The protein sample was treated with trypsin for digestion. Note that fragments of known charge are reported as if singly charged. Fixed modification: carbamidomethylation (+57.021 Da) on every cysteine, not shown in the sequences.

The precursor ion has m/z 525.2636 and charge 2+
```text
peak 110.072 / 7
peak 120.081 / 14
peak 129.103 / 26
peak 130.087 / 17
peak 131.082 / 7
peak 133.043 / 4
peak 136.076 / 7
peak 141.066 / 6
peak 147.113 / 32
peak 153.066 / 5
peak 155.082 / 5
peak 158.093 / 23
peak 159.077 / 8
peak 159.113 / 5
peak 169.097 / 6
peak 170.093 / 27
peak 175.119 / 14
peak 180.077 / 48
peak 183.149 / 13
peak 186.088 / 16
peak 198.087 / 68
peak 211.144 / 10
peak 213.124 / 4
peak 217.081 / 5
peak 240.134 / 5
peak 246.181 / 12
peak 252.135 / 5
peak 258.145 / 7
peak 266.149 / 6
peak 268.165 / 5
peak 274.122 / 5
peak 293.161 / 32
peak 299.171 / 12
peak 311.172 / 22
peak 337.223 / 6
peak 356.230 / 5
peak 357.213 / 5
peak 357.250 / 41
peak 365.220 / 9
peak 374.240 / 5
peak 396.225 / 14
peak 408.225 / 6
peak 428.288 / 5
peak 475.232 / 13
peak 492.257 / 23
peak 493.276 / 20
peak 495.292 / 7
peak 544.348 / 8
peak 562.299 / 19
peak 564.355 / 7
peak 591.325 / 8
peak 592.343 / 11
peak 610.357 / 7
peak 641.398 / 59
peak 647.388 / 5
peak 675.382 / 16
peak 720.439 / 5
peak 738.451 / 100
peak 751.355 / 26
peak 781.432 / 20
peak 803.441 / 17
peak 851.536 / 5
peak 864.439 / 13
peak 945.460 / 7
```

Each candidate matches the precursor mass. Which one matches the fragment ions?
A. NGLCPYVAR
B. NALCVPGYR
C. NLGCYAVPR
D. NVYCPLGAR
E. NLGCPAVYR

Answer: B

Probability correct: 0.98
Labelled peaks: y_6 at 751.355, a_2 at 158.093, y_4 at 492.257, b_2 at 186.088, y_1 at 175.119, y_7 at 864.439, y_4-NH3 at 475.232, b_3 at 299.171, y_5 at 591.325, Y immonium at 136.076, C(cam) immonium at 133.043